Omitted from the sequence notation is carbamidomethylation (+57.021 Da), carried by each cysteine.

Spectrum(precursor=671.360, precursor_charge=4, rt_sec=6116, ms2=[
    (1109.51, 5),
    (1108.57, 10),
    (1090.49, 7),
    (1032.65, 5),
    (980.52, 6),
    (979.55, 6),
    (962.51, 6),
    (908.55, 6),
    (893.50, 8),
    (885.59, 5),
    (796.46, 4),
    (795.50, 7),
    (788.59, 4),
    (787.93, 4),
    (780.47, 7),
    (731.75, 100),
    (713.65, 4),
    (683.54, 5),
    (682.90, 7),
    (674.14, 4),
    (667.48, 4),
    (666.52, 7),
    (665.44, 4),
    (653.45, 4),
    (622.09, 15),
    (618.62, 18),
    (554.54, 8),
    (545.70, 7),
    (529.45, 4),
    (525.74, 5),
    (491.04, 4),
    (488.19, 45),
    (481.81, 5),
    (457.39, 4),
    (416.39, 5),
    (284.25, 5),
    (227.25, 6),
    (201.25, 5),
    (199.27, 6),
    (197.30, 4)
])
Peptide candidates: {"AETIHLDLSQLPEGAQAIEHLIQR": "50%", "AETIHLDLSQLPEGAQAIEHIIQR": "50%"}
I/L variants: identical fragment masses.
Peak identities for the first candidate: y13²⁺ = 731.75; y13³⁺ = 488.19; y11²⁺ = 618.62; b10 = 1108.57; b8 = 893.50; y9²⁺ = 554.54; y6 = 795.50; y12²⁺ = 682.90; y5 = 666.52; b7 = 780.47; y7 = 908.55; y8 = 979.55; y3 = 416.39; b10 iso1 = 1109.51; b2 = 201.25; y14²⁺ = 787.93; y4 = 529.45; b6 = 665.44; y6 iso1 = 796.46

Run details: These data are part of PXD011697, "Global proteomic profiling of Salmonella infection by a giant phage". The sample: organism: Salmonella enterica serovar Typhimurium; material: cells; medium: M9CA medium with glucose. Digestion was done with trypsin. Tandem mass spectra were obtained on Orbitrap Fusion Lumos. MS2 resolution: low (0.5 m/z tolerance).